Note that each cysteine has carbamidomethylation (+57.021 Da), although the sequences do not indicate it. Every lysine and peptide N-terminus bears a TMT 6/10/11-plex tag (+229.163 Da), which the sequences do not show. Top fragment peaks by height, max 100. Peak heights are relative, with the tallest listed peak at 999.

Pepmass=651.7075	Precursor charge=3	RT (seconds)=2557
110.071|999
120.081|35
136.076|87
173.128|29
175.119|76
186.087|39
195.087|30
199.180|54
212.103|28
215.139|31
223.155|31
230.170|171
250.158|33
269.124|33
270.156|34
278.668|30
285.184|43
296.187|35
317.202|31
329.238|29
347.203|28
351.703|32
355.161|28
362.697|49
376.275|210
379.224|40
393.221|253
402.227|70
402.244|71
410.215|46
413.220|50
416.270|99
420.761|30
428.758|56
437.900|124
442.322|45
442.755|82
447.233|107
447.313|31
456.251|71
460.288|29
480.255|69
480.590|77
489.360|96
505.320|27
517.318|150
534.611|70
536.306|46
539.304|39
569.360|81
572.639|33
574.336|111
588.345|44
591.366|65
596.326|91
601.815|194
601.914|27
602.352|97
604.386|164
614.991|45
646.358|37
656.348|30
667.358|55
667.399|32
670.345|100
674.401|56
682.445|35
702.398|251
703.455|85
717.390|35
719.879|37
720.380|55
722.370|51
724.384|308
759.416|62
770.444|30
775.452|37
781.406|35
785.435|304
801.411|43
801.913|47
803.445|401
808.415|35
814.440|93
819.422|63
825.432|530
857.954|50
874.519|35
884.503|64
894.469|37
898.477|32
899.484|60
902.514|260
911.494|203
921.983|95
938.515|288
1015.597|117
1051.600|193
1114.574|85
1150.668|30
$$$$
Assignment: SVTGQTVLITGAGHGIGR, 99%
Monoisotopic mass: 1952.1006 Da | Share of listed intensity explained: 53% | Cleavages seen: 15 of 17 | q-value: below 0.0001 | Protein match: 17-beta-hydroxysteroid dehydrogenase 13 (Hsd17b13, Q8VCR2) | Location: 33-50 | Neutral mass: 1952.101 Da
Fragment matches:
y1+ +R 175.12
y4+ +GIG 402.24
y5+ +H 539.30
y5++ 270.16
y6+ +G 596.33
y7+ +A 667.36
y8+ +G 724.38
y8++ 362.70
y9+ +T 825.43
y9++ 413.22
y10+ +I 938.52
y11+ +L 1051.60
y12+ +V 1150.67
b1+ +S 317.20
b2+ +V 416.27
b3+ +T 517.32
b4+ +G 574.34
b5+ +Q 702.40
b6+ +T 803.45
b7+ +V 902.51
b8+ +L 1015.60
b6-H2O+ 785.44
b7-H2O+ 884.50
a5+ 674.40
a6+ 775.45
a7+ 874.52
internal GQ 186.09
internal GH 195.09
internal IT 215.14
Imm-H 110.07
tag ion 230.17
Another precursor seems to contribute: GCGPEKDHVYLQLHHLPPEQLATR/5 at m/z 651.55, with y3+ 347.20, y4+ 460.29, y5+ 588.35, y6+ 717.39, y7+ 814.44, y8+ 911.49

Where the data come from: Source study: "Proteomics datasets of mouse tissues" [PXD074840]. The sample is from Mus musculus. Sample details: strain: C57BL/6N; sex: male and female mixed in TMT set. Proteins were cut into peptides with trypsin. MS instrument: Orbitrap Exploris 240 | fragmentation: HCD.